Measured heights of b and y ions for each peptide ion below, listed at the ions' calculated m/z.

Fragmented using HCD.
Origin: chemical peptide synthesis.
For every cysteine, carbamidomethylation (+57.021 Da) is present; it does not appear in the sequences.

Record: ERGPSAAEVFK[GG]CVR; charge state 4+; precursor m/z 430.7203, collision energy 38
175.12, 51 (y1+); 274.19, 20 (y2+); 286.15, 18 (b2+); 343.17, 37 (b3+);
412.22, 24 (y5++); 434.22, 100 (y3+); 440.23, 4 (b4+); 527.26, 27 (b5+);
598.29, 46 (b6+); 669.33, 15 (b7+); 676.36, 59 (y4+); 798.37, 13 (b8+);
823.42, 76 (y5+); 922.49, 25 (y6+); 1051.54, 6 (y7+)

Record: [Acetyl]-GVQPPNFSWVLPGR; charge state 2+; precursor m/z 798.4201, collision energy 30
175.12, 2 (y1+); 199.11, 12 (b2+); 327.17, 5 (b3+); 329.19, 28 (y3+);
424.22, 1 (b4+); 442.28, 9 (y4+); 541.35, 3 (y5+); 586.81, 5 (y10++);
635.34, 100 (y11++); 727.42, 3 (y6+); 782.38, 2 (b7+); 814.46, 5 (y7+);
961.53, 2 (y8+); 1075.57, 2 (y9+); 1172.62, 10 (y10+); 1269.67, 33 (y11+)

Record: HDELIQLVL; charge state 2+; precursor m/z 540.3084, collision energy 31
132.10, 6 (y1+); 231.17, 15 (y2+); 253.09, 4 (b2+); 304.66, 16 (b5++);
368.68, 20 (b6++); 382.14, 7 (b3+); 425.23, 6 (b7++); 495.22, 39 (b4+);
608.30, 52 (b5+); 736.36, 100 (b6+); 849.45, 57 (b7+)

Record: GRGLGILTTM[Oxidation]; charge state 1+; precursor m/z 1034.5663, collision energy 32
166.05, 44 (y1+); 214.13, 44 (b2+); 267.10, 27 (y2+); 384.24, 36 (b4+);
481.23, 24 (y4+); 554.34, 33 (b6+); 768.47, 24 (b8+); 869.52, 100 (b9+)

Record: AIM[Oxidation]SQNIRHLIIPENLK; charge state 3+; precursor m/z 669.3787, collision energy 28
147.11, 22 (y1+); 185.13, 27 (b2+); 260.20, 13 (y2+); 332.16, 17 (b3+);
374.24, 4 (y3+); 534.27, 38 (b9++); 547.25, 4 (b5+); 590.82, 48 (b10++);
600.34, 58 (y5+); 616.88, 17 (y10++); 647.36, 39 (b11++); 703.90, 21 (b12++);
713.42, 26 (y6+); 730.44, 16 (y12++); 794.47, 14 (y13++); 826.50, 40 (y7+);
837.99, 73 (y14++); 873.97, 18 (b15++); 911.50, 100 (y15++); 930.51, 16 (b16++);
939.59, 12 (y8+); 1067.54, 5 (b9+)

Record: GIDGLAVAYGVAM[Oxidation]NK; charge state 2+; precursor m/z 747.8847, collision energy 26
147.11, 2 (y1+); 171.11, 10 (b2+); 261.16, 8 (y2+); 286.14, 19 (b3+);
343.16, 30 (b4+); 408.19, 16 (y3+); 456.25, 27 (b5+); 479.23, 26 (y4+);
527.28, 28 (b6+); 578.30, 8 (y5+); 626.35, 18 (b7+); 635.32, 48 (y6+);
697.39, 11 (b8+); 798.38, 57 (y7+); 860.45, 6 (b9+); 869.42, 100 (y8+);
917.47, 3 (b10+); 968.49, 61 (y9+); 1016.54, 3 (b11+); 1039.52, 73 (y10+);
1087.58, 2 (b12+); 1152.61, 5 (y11+); 1209.63, 6 (y12+); 1324.66, 7 (y13+)

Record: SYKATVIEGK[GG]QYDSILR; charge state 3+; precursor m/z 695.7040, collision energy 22
175.12, 24 (y1+); 251.10, 11 (b2+); 288.20, 14 (y2+); 379.20, 10 (b3+);
401.29, 6 (y3+); 446.74, 3 (b8++); 447.74, 9 (y7++); 450.23, 20 (b4+);
488.32, 32 (y4+); 551.28, 18 (b5+); 568.81, 22 (y8++); 596.32, 34 (b10++);
597.32, 73 (y9++); 603.35, 49 (y5+); 650.35, 47 (b6+); 660.35, 50 (b11++);
661.84, 53 (y10++); 718.38, 54 (y11++); 741.88, 15 (b12++); 763.43, 45 (b7+);
766.41, 100 (y6+); 767.91, 21 (y12++); 799.40, 18 (b13++); 818.44, 36 (y13++);
842.91, 8 (b14++); 853.96, 84 (y14++); 892.48, 42 (b8+); 894.47, 86 (y7+);
899.45, 7 (b15++); 918.00, 54 (y15++); 949.50, 11 (b9+); 956.00, 12 (b16++);
1136.61, 5 (y8+); 1191.64, 10 (b10+); 1193.63, 23 (y9+); 1322.67, 8 (y10+)

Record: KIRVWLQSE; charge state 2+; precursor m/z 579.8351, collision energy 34
148.06, 70 (y1+); 235.09, 100 (y2+); 342.22, 13 (b5++); 363.15, 11 (y3+);
398.29, 20 (b3+); 398.76, 38 (b6++); 462.79, 37 (b7++); 476.24, 3 (y4+);
497.36, 12 (b4+); 506.31, 18 (b8++); 683.44, 54 (b5+); 796.52, 90 (b6+);
917.48, 20 (y7+); 924.58, 79 (b7+); 1011.61, 4 (b8+); 1030.57, 16 (y8+)

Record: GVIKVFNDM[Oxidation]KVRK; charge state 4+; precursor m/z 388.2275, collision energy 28
147.11, 7 (y1+); 157.10, 15 (b2+); 265.69, 1 (y4++); 270.18, 1 (b3+);
303.21, 4 (y2+); 339.21, 19 (y5++); 396.72, 3 (y6++); 402.28, 7 (y3+);
427.58, 23 (y10+++); 453.74, 15 (y7++); 465.27, 39 (y11+++); 497.34, 2 (b5+);
527.28, 35 (y8++); 530.38, 3 (y4+); 576.81, 100 (y9++); 640.86, 41 (y10++);
677.41, 3 (y5+); 792.44, 2 (y6+); 906.48, 5 (y7+); 1053.55, 2 (y8+)

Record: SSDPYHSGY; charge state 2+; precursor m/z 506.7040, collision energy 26
175.07, 40 (b2+); 182.08, 14 (y1+); 239.10, 3 (y2+); 290.10, 23 (b3+);
326.13, 3 (y3+); 362.16, 33 (y6++); 387.15, 1 (b4+); 416.17, 4 (b8++);
419.67, 23 (y7++); 463.19, 20 (y4+); 626.26, 9 (y5+); 687.27, 3 (b6+);
723.31, 100 (y6+); 774.31, 1 (b7+); 831.33, 4 (b8+); 838.34, 51 (y7+);
925.37, 6 (y8+)